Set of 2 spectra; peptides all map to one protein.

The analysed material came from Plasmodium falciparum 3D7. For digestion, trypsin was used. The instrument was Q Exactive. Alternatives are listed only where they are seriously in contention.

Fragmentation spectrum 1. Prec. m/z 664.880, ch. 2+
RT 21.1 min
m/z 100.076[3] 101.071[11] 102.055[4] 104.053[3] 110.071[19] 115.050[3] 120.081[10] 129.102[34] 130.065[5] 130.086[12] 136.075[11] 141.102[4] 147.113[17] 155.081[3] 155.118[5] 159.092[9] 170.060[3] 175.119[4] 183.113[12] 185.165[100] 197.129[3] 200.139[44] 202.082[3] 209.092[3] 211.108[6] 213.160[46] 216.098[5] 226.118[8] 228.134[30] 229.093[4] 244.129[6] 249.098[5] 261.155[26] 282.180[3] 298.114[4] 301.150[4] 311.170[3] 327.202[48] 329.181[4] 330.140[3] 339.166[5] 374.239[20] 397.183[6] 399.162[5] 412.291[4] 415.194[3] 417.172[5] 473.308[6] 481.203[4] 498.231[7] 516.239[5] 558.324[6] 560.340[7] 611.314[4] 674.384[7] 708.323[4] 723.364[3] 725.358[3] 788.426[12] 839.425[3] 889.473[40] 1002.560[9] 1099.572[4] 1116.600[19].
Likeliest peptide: VINITNNSVINK
Match probability: 0.99
Next best: none found
Ions assigned:
* 147.113 = y1
* 261.155 = y2
* 374.239 = y3
* 473.308 = y4
* 560.340 = y5
* 674.384 = y6
* 788.426 = y7
* 889.473 = y8
* 1002.560 = y9
* 1116.600 = y10
* 213.160 = b2
* 327.202 = b3
* 129.102 = y1-H2O
* 130.086 = y1-NH3
* 244.129 = y2-NH3
* 329.181 = y6-NH3++
* 1099.572 = y10-NH3
* 839.425 = b8-NH3
* 185.165 = a2
* 200.139 = int(IN-CO)
* 202.082 = int(NS)
* 216.098 = int(TN)
* 228.134 = int(IN)
* 229.093 = int(NN)
* 301.150 = int(NSV)
* 330.140 = int(TNN)
* 415.194 = int(NNSV)
* 417.172 = int(TNNS)

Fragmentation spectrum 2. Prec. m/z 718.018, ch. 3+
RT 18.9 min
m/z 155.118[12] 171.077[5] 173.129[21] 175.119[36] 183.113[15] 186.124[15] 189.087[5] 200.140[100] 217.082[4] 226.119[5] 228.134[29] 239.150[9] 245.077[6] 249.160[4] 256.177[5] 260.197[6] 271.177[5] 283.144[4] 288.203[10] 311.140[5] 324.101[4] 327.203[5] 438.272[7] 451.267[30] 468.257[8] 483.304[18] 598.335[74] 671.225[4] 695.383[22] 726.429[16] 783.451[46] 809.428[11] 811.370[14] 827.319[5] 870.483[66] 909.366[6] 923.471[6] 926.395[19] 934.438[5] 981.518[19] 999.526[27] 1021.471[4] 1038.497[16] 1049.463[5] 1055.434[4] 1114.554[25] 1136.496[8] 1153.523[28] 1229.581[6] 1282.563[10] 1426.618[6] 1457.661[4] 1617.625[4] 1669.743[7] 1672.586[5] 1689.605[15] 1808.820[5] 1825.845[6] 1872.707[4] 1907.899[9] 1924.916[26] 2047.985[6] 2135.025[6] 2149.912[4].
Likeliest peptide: NIVRPDNNDDESGKFYIR
Match probability: 0.99
Next best: none found
Ions assigned:
* 175.119 = y1
* 288.203 = y2
* 451.267 = y3
* 598.335 = y4
* 726.429 = y5
* 783.451 = y6
* 870.483 = y7
* 999.526 = y8
* 1114.554 = y9
* 1229.581 = y10
* 1457.661 = y12
* 1669.743 = y14
* 1825.845 = y15
* 1924.916 = y16
* 228.134 = b2
* 327.203 = b3
* 483.304 = b4
* 695.383 = b6
* 809.428 = b7
* 923.471 = b8
* 1038.497 = b9
* 1153.523 = b10
* 1282.563 = b11
* 1426.618 = b13
* 271.177 = y2-NH3
* 981.518 = y8-H2O
* 1808.820 = y15-NH3
* 1907.899 = y16-NH3
* 1021.471 = b9-NH3
* 1136.496 = b10-NH3
* 200.140 = a2
* 186.124 = int(GK)
* 189.087 = int(ES-CO)
* 217.082 = int(ES)
* 245.077 = int(DE)
* 256.177 = int(VR)
* 283.144 = int(FY-CO)
* 311.140 = int(FY)
* 468.257 = int(VRPD)
* 671.225 = int(PDNNDD)

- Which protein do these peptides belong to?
  Uncharacterized protein (PF3D7_0611800, C6KSW2).